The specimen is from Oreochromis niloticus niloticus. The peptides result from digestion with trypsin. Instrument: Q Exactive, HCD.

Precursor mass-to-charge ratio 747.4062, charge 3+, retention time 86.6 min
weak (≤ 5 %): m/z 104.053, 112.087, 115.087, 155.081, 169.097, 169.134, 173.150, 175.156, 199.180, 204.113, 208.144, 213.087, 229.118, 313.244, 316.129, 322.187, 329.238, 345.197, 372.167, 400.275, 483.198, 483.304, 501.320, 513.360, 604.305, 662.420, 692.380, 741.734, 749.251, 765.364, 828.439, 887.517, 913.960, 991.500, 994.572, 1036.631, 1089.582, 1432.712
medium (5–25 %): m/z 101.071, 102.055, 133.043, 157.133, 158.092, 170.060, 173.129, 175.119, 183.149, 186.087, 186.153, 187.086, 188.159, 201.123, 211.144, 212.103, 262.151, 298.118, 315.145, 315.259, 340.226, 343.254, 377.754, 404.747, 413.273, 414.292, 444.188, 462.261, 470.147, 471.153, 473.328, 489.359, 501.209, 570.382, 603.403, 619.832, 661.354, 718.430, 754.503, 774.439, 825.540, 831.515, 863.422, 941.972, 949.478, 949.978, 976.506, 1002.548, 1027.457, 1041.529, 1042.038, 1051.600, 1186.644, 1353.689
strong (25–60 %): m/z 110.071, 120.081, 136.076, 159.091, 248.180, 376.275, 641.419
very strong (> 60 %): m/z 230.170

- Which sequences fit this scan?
  [+229.1629]-LASC[+57.0215]LIDSIDDEFRK[+229.1629] (99%)

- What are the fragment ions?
  102.055 = Imm-E; 112.087 = Imm-R-NH3; 120.081 = Imm-F; 133.043 = Imm-C(cam); 230.170 = cleaved tag; 315.259 = a1+; 340.226 = y3++; 343.254 = b1+; 376.275 = y1+; 404.747 = y4++; 414.292 = b2+; 462.261 = y5++; 473.328 = a3+; 501.320 = b3+; 619.832 = y8++; 661.354 = b4+; 662.420 = y3-NH3+; 741.734 = parent-NH3+++; 774.439 = b5+; 887.517 = b6+; 913.960 = y13++; 949.478 = y14++; 949.978 = y14++ M+1; 1002.548 = b7+; 1089.582 = b8+; 1353.689 = y9+; 1432.712 = b11+

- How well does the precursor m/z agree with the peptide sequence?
  The computed m/z is 747.4047; the error is therefore +1.9 ppm.